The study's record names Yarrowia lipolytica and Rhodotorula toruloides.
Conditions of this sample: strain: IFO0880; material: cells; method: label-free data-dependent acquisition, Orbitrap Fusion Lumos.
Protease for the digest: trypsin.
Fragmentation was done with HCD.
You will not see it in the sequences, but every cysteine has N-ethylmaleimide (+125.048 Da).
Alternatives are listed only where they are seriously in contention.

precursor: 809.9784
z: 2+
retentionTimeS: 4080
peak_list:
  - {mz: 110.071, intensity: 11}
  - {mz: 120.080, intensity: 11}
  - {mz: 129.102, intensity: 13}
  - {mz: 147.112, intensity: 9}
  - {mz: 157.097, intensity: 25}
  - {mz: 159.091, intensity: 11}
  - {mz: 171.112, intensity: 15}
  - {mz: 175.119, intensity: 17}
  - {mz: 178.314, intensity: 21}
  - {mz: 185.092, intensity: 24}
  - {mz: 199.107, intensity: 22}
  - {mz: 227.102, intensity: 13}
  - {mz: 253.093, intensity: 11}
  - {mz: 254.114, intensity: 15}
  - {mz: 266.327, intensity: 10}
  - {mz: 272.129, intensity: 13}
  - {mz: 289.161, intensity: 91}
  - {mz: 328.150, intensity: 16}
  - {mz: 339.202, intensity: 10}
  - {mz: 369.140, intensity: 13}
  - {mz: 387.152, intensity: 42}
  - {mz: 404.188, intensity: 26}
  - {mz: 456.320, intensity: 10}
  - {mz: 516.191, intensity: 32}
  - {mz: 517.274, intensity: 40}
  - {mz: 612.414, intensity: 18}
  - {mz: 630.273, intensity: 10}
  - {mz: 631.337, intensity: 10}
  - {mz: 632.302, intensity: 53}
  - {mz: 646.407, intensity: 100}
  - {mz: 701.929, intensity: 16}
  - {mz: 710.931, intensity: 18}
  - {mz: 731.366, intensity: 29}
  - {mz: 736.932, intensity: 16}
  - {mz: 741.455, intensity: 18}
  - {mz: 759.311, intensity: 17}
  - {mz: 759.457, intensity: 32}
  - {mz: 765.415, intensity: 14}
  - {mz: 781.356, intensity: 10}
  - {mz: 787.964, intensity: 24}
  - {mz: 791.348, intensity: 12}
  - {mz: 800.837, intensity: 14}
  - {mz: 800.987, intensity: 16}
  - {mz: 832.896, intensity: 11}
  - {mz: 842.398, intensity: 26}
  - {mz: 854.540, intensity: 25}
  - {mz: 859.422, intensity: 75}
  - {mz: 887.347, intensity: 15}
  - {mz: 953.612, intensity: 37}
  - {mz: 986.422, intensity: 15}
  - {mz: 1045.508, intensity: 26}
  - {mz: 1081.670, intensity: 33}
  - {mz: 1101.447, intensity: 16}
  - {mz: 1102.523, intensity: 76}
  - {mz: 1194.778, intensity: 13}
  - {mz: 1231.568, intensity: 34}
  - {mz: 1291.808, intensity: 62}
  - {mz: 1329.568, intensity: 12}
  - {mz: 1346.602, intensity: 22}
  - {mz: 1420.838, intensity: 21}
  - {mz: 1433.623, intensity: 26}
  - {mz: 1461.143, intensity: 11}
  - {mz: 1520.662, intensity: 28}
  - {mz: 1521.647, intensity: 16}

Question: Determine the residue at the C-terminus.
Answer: Lysine, K.

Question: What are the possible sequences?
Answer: TPEPLQVIERPVLK
Reliability: firm

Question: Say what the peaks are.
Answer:
y1-H2O	129.102
y1	147.112
a2	171.112
b2	199.107
b3	328.150
PLQ internal	339.202
y4	456.320
y5	612.414
y11++	646.407
y12-H2O++	701.929
y12++	710.931
b13++	736.932
y6	741.455
y13++	759.457
b7	765.415
prec-H2O++	800.987
y7	854.540
y8	953.612
y9	1081.670
y10	1194.778
y11	1291.808
y12	1420.838

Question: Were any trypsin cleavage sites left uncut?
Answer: No site was missed.

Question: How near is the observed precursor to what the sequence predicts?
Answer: That is an error of -1.9 ppm, since the calculated m/z is 809.9800.

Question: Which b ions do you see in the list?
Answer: b2, b3, b7 and b13.